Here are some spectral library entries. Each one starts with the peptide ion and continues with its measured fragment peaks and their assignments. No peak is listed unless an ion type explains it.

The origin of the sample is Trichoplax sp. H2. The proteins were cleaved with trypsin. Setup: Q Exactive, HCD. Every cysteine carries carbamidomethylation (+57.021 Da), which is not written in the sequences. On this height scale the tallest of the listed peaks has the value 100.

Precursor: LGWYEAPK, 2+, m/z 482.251
<70.066, 17> imm(P), <84.045, 8> imm(E-18), <84.081, 18> imm(K-17), <86.097, 100> imm(L/I)
<102.055, 6> imm(E), <129.102, 24> y(1)-18, <130.086, 7> y(1)-17, <136.076, 18> imm(Y)
<143.118, 6> a(2), <147.113, 12> y(1), <159.091, 14> imm(W), <171.112, 5> b(2)
<244.166, 10> y(2), <315.202, 2> y(3), <388.684, 3> y(6)-17^2, <444.242, 3> y(4)
<607.307, 5> y(5), <850.408, 2> y(7)
Estimated confidence: almost certain, 99%